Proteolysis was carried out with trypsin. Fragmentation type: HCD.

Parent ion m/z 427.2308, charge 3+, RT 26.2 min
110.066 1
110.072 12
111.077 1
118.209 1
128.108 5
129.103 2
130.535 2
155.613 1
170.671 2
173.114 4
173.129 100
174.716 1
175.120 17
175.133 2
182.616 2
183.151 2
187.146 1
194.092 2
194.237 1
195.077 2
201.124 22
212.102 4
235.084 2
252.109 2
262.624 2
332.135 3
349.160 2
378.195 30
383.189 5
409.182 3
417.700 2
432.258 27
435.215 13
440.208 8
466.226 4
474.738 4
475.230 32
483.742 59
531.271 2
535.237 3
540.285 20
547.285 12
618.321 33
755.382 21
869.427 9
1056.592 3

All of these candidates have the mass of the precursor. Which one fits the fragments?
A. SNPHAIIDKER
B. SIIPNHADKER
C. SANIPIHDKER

B, SIIPNHADKER. Matched b and y ion counts: 3 for A, 11 for B and 3 for C.

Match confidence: 0.99
Fragment assignments:
173.129,a2+
483.742,y8++
618.321,y5+
475.230,y8-NH3++
378.195,y6++
432.258,y3+
201.124,b2+
755.382,y6+
540.285,y9++
175.120,y1+
435.215,y7++
110.072,imm. H
547.285,y4+
869.427,y7+
474.738,y8-H2O++
212.102,PN internal
349.160,PNH internal
252.109,NH internal
111.077,imm. H isotope